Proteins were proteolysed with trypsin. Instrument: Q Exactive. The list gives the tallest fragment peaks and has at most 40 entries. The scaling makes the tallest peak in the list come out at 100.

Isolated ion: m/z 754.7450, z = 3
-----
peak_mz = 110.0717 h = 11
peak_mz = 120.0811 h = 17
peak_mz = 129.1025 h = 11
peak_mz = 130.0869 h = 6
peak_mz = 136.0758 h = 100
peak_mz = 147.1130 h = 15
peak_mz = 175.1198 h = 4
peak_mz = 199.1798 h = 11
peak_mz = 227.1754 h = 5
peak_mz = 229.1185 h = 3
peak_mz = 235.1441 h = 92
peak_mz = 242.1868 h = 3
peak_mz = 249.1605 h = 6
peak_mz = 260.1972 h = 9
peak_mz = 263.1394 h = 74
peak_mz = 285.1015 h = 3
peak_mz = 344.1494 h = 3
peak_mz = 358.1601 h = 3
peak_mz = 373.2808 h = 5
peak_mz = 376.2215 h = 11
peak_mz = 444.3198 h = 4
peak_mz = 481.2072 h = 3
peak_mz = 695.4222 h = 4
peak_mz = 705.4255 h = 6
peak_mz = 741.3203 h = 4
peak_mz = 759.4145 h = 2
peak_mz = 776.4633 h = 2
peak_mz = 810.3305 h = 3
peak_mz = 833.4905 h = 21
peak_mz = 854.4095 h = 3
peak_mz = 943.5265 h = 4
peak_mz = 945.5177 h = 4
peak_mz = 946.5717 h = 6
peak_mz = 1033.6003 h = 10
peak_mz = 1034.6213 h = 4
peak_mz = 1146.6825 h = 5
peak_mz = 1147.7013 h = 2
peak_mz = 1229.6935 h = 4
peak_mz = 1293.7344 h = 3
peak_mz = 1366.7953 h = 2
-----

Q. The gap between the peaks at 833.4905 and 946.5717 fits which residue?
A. Observed 113.0812, residue mass 113.0841, matched to leucine or isoleucine (L/I).

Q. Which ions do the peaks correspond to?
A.
| m/z | ion |
|---|---|
| 110.0717 | imm H |
| 120.0811 | imm F |
| 129.1025 | y1-H2O |
| 130.0869 | y1-NH3 |
| 136.0758 | imm Y |
| 147.1130 | y1 |
| 199.1798 | int(II-CO) |
| 227.1754 | int(II) |
| 229.1185 | int(ID) |
| 235.1441 | a2 |
| 242.1868 | y2-H2O |
| 260.1972 | y2 |
| 263.1394 | b2 |
| 285.1015 | int(HM(ox)) |
| 358.1601 | int(IDE) |
| 373.2808 | y3 |
| 376.2215 | b3 |
| 444.3198 | y4 |
| 481.2072 | int(DEVH) |
| 705.4255 | y6 |
| 776.4633 | y7 |
| 833.4905 | y8 |
| 946.5717 | y9 |
| 1033.6003 | y10 |
| 1146.6825 | y11 |
| 1293.7344 | y12 |

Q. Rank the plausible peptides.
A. VYIIDEVHM(ox)LSIGAFNALLK
Assignment confidence: 0.99

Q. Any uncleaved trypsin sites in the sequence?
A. No missed sites.

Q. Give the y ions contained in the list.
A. y1, y2, y3, y4, y6, y7, y8, y9, y10, y11 and y12.

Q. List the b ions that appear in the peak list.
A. b2 and b3.

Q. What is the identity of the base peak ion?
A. m/z 136.0758 is labelled imm Y, which refers to the immonium ion of tyrosine.